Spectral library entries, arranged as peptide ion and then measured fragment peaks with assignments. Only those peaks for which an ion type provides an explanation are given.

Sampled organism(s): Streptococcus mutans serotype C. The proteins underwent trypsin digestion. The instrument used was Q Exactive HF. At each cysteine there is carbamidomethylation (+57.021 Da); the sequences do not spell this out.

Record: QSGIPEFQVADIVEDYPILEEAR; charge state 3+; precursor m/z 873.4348
(827.462 999) "y7", (1234.595 485) "y10", (990.518 448) "y8", (1105.543 296) "y9", (1333.654 284) "y11", (1172.550 236) "b11"
(386.202 128) "b4", (601.300 120) "int. PEFQV", (246.156 118) "y2", (617.326 110) "y5", (201.123 109) "int. DI-CO", (183.147 104) "int. IP-CO"
(211.143 87) "int. IP", (368.191 83) "b4-H2O", (612.294 81) "b6", (229.117 81) "int. DI", (273.119 75) "b3"
Confidence: 0.99